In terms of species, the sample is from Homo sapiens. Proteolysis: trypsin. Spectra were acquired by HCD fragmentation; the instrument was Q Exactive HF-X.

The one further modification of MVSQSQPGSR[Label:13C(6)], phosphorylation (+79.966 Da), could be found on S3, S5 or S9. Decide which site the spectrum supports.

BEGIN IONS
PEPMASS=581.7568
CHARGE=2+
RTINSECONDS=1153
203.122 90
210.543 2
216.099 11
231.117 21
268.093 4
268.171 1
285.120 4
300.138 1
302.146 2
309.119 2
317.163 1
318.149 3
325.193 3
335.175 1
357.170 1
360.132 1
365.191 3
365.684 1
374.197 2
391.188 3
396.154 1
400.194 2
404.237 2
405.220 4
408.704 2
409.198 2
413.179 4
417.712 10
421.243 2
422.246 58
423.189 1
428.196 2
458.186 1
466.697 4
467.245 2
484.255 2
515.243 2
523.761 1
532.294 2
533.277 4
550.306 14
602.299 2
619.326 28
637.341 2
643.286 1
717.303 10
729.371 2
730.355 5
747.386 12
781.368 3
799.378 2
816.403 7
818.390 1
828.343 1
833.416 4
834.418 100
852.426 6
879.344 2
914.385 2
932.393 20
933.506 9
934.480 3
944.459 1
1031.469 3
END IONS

The modification lies on S5, hence MVSQS[Phospho]QPGSR[Label:13C(6)]. Placement on S5 fits b3 at 318.149, y7^2 at 423.189 and y6 at 717.303; placement on S3 does not. S5 fits y3 at 325.193, y4 at 422.246 and y5 at 550.306; the alternative, S9, fails to.

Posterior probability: 99%
Matched peaks: 203.122 [a2]; 216.099 [int. SQ]; 231.117 [b2]; 268.171 [y2]; 300.138 [b3-H2O]; 318.149 [b3]; 325.193 [y3]; 374.197 [y7-H3PO4^2]; 404.237 [y4-H2O]; 405.220 [y4-NH3]; 417.712 [y8-H3PO4^2]; 422.246 [y4]; 423.189 [y7^2]; 428.196 [b4-H2O]; 458.186 [y8-NH3^2]; 466.697 [y8^2]; 467.245 [y9-H3PO4^2]; 532.294 [y5-H2O]; 533.277 [y5-NH3]; 550.306 [y5]; 619.326 [y6-H3PO4]; 643.286 [b6-H3PO4]; 717.303 [y6]; 747.386 [y7-H3PO4]; 828.343 [y7-NH3]; 834.418 [y8-H3PO4]; 914.385 [y8-H2O]; 932.393 [y8]; 1031.469 [y9]